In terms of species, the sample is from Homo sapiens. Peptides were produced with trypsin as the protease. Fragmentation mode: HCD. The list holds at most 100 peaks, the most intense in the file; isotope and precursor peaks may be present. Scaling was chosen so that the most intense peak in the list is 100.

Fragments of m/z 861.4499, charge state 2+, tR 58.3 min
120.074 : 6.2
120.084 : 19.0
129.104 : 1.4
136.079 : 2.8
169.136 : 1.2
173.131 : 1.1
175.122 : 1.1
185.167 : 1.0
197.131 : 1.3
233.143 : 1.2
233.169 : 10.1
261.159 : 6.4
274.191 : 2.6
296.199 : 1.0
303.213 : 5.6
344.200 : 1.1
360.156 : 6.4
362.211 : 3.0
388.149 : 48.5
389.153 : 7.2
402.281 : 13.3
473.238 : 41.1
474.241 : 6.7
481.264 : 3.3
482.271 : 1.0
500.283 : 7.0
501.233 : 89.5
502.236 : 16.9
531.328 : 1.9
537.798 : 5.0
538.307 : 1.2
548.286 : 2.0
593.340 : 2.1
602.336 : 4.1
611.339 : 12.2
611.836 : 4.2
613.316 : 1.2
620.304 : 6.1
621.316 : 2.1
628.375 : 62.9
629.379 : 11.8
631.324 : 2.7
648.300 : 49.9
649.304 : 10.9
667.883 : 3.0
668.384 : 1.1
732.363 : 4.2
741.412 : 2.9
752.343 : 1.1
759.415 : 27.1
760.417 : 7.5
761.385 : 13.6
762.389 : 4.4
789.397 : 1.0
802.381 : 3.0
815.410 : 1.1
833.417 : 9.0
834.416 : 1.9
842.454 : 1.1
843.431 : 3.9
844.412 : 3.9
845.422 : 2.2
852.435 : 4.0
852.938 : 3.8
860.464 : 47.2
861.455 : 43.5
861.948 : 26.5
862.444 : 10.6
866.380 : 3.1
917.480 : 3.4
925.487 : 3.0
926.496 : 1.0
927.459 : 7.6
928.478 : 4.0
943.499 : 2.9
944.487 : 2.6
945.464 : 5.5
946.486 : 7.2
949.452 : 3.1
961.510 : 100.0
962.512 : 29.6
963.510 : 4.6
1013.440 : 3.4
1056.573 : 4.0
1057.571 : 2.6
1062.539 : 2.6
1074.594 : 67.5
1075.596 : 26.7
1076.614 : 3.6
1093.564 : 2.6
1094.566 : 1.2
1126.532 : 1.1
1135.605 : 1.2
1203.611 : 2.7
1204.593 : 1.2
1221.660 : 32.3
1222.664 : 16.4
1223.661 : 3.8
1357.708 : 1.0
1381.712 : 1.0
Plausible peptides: {"(pyro)-QEFLFLTTMPEVRK": 0.99}
Modified residues: cyclisation to pyroglutamate on the N-terminus | Elemental formula: C80H124N18O22S | Monoisotopic mass: 1720.8858 Da | Precursor error: -0.3 ppm | Matched intensity: 72% | Cleavages seen: 10 of 13 | Protein match: Carbohydrate sulfotransferase 10 (CHST10, O43529) | Protein's organism: Homo sapiens | Observed mass: 1720.885 Da | Order not fixed by the main ion series: Q1-E2, R13-K14
Explained peaks:
  261.159 int FL
  303.213 y2+
  360.156 a3+
  388.149 b3+
  389.153 b3+ isotope
  402.281 y3+
  473.238 a4+
  474.241 a4+ isotope
  482.271 int PEVR
  501.233 b4+
  502.236 b4+ isotope
  531.328 y4+
  537.798 y9++
  611.339 y10++
  611.836 y10++ isotope
  620.304 a5+
  628.375 y5+
  629.379 y5+ isotope
  648.300 b5+
  649.304 b5+ isotope
  667.883 y11++
  668.384 y11++ isotope
  741.412 y12++
  759.415 y6+
  760.417 y6+ isotope
  761.385 b6+
  762.389 b6+ isotope
  842.454 y7-H2O+
  843.431 y7-NH3+
  852.435 precursor-H2O++
  852.938 precursor-H2O++ isotope
  943.499 y8-H2O+
  944.487 y8-NH3+
  945.464 b8-H2O+
  961.510 y8+
  962.512 y8+ isotope
  963.510 y8+ 2nd isotope
  1074.594 y9+
  1075.596 y9+ isotope
  1221.660 y10+
  1222.664 y10+ isotope
  1223.661 y10+ 2nd isotope